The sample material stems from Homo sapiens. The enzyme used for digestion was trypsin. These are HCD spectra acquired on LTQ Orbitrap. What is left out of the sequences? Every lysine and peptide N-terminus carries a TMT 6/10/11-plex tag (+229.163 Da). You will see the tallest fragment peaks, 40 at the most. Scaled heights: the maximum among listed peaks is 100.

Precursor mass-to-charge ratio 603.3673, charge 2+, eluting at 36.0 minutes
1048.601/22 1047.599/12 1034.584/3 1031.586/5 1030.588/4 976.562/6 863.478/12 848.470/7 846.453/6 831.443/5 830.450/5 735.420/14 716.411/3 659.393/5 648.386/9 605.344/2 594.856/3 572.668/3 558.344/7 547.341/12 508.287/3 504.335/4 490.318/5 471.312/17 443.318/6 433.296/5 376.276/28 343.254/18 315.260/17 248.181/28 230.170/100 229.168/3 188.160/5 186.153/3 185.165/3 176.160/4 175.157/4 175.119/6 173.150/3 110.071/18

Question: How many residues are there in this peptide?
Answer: 7 residues.

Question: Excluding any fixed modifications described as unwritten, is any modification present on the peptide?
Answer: No reportable modification.

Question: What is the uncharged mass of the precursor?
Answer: A neutral mass of 1204.720 Da follows from (m/z − 1.00728) × 2.

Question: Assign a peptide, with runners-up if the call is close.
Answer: LQSTGNK
How sure: confident

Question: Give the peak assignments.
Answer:
- intact tag, 230.170
- a1, 315.260
- b1, 343.254
- y1, 376.276
- a2, 443.318
- b2, 471.312
- y2, 490.318
- y3, 547.341
- b3, 558.344
- p-NH3(2+), 594.856
- y4, 648.386
- b4, 659.393
- b5, 716.411
- y5, 735.420
- b6, 830.450
- y6-NH3, 846.453
- y6, 863.478

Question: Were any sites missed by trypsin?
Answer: Zero.

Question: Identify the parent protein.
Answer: Zinc finger RNA-binding protein (ZFR, Q96KR1), residues 510 to 516.

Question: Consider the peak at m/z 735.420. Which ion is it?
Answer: Assignment for m/z 735.420: y5, i.e. the last 5 residues (STGNK), charge 1+.